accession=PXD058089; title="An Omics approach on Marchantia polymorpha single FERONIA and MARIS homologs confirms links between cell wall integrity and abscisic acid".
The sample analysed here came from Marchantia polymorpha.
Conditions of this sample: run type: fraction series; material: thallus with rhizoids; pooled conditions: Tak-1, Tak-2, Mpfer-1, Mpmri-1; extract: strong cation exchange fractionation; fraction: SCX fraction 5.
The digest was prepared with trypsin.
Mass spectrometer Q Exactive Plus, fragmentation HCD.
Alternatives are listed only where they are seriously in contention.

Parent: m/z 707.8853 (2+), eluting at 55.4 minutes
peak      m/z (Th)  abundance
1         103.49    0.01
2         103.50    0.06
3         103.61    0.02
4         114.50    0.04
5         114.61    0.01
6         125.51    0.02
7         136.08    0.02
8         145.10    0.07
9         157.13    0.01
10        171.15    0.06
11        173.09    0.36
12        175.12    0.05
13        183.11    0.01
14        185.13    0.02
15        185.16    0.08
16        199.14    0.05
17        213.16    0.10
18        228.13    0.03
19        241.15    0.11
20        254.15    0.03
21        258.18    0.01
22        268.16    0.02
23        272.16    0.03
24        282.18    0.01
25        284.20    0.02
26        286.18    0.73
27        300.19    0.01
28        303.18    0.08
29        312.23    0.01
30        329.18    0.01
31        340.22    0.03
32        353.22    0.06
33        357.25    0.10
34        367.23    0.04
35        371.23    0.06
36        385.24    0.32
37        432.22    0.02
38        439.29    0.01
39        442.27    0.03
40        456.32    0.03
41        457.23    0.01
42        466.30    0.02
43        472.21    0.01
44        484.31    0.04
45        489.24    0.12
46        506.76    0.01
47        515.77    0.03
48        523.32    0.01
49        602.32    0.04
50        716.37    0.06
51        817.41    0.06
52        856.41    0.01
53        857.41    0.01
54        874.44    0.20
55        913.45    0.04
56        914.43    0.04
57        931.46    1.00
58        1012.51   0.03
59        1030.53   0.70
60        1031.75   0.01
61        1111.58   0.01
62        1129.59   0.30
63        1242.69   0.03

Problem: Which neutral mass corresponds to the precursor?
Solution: Using (m/z − 1.00728) × 2, the mass is 1413.756 Da.

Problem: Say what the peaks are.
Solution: y_1 = 175.12, y_2 = 303.18, y_3 = 432.22, y_4 = 489.24, y_5 = 602.32, y_6 = 716.37, y_7 = 817.41, y_8 = 874.44, y_9 = 931.46, y_10 = 1030.53, y_10++ = 515.77, y_11 = 1129.59, y_12 = 1242.69, b_2 = 173.09, b_3 = 286.18, b_4 = 385.24, b_5 = 484.31, y_4-NH3 = 472.21, y_8-NH3 = 857.41, y_9-H2O = 913.45, y_9-NH3 = 914.43, y_9-H2O++ = 457.23, y_10-H2O = 1012.51, y_10-H2O++ = 506.76, y_11-H2O = 1111.58, b_3-H2O = 268.16, b_4-H2O = 367.23, b_5-H2O = 466.30, b_6-H2O = 523.32, a_2 = 145.10, a_3 = 258.18, a_4 = 357.25, a_5 = 456.32, internal AI-CO = 157.13, internal VV-CO = 171.15, internal AI = 185.13, internal IV-CO = 185.16, internal VV = 199.14, internal IV = 213.16, internal NI = 228.13, internal AIV = 284.20, internal IVV = 312.23, internal TNI = 329.18

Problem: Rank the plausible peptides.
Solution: TAIVVGGTNIGEQR (prob. 99%)